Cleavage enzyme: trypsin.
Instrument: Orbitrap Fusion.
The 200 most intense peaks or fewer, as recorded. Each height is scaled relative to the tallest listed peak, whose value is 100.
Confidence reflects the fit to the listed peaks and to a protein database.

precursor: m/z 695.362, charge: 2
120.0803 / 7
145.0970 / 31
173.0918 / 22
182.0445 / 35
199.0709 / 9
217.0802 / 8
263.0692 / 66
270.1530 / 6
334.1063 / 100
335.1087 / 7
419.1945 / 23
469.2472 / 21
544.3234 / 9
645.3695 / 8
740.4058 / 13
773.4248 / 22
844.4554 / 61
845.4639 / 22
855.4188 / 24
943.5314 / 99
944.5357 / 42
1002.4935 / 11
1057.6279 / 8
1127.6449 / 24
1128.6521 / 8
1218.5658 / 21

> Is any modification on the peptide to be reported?
Yes, as follows: oxidation on M2.

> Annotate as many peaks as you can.
b2-64 199.0709, b2 263.0692, b3 334.1063, b3 iso1 335.1087, y6 544.3234, y7 645.3695, y8 773.4248, y9 844.4554, y9 iso1 845.4639, y10 943.5314, y10 iso1 944.5357, y12 1127.6449, y12 iso1 1128.6521

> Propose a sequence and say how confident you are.
DM(+15.99)AIVAQTGLGAAR (almost certain, 99%)

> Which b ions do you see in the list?
b2 and b3.

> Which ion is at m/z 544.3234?
That's y6 at m/z 544.3234, in other words the last 6 residues (GLGAAR), charge 1+.